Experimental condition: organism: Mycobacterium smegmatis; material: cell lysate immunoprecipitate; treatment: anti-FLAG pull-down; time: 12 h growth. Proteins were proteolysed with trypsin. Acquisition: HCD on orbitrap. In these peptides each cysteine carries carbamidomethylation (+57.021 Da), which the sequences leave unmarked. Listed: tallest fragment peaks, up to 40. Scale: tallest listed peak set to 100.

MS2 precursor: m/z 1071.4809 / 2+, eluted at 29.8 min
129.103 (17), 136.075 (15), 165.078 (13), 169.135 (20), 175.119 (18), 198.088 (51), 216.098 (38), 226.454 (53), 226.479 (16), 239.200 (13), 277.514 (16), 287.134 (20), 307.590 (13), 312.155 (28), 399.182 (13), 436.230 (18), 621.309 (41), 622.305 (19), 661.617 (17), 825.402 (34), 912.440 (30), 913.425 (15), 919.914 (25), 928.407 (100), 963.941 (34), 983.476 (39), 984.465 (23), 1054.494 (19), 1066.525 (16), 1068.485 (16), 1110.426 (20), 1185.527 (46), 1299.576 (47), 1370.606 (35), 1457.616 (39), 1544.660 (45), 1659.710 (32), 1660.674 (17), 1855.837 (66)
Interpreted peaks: 175.12 = y1, 436.23 = y3, 621.31 = y5, 825.40 = y7, 912.44 = y8, 983.48 = y9, 1185.53 = y11, 1299.58 = y12, 1370.61 = y13, 1457.62 = y14, 1544.66 = y15, 1659.71 = y16, 1855.84 = y18, 928.41 = y18(2+), 963.94 = y19(2+), 216.10 = b3, 287.13 = b4, 919.91 = y18-NH3(2+), 198.09 = b3-H2O, 312.16 = int(PVD)
Matches:
- GSAAPVDSSANSDASGFGQFNR 99%
Mods: none
Chemical formula: C88H132N28O35
Calculated mass: 2140.9410 Da
Error: +2.9 ppm
Intensity explained: 69%
Bond coverage: 14 of 21
Precursor neutral mass: 2140.947 Da